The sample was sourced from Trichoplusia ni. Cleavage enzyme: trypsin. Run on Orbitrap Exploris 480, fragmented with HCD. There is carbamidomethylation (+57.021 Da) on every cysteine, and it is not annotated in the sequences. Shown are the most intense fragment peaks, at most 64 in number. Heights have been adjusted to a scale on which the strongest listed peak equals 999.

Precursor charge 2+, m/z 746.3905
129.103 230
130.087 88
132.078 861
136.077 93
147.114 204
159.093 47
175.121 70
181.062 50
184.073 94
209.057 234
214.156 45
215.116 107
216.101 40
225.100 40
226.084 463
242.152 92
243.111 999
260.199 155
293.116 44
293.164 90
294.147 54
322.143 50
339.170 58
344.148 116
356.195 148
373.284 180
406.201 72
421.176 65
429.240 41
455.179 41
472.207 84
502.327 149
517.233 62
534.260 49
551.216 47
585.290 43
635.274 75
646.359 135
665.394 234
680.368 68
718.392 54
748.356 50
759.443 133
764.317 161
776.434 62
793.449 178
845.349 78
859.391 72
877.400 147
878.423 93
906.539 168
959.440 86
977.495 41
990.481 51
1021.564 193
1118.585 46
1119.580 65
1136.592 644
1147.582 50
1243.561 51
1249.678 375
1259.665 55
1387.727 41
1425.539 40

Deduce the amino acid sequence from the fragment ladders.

With a charge of 2+, the precursor at m/z 746.3905 amounts to 1490.766 Da as a neutral molecule.

y ions, from the C-terminus, starting at water plus a proton (19.018):
y1 147.114: +128.096 = K
y2 260.199: +113.085 = L/I
y3 373.284: +113.085 = L/I
y4 502.327: +129.043 = E
y5 665.394: +163.067 = Y
y6 793.449: +128.055 = Q
y7 906.539: +113.090 = L/I
y8 1021.564: +115.025 = D
y9 1136.592: +115.028 = D
y10 1249.678: +113.086 = L/I
Whole peptide (MH+) minus the last y ion: 242.10 = a gap that could be N + Q

b series | from N-terminus | start H+ (1.007):
b2 243.111: +242.104 = a gap that could be N + Q
b3 356.195: +113.084 = L/I

That gives <gap 242.104>LDDLQYELLK; these steps do not settle the rest. Any L could be I.

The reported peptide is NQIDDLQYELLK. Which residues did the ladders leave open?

Gap 242.104 -> NQ (242.102)
Calculated mass 1490.762 Da; observed 1490.766 Da.

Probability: 99%
Peak annotations: 129.103 = y1-H2O; 130.087 = y1-NH3; 136.077 = imm Y; 147.114 = y1; 214.156 = internal-QI-CO; 215.116 = a2; 225.100 = b2-H2O; 226.084 = b2-NH3; 242.152 = internal-QI; 243.111 = b2; 260.199 = y2; 293.116 = internal-YE; 339.170 = b3-NH3; 344.148 = internal-IDD; 356.195 = b3; 373.284 = y3; 406.201 = internal-YEL; 421.176 = internal-QYE; 472.207 = internal-QIDD; 502.327 = y4; 534.260 = internal-LQYE; 665.394 = y5; 680.368 = y11-H2O++; 793.449 = y6; 906.539 = y7; 1021.564 = y8; 1118.585 = y9-H2O; 1136.592 = y9; 1249.678 = y10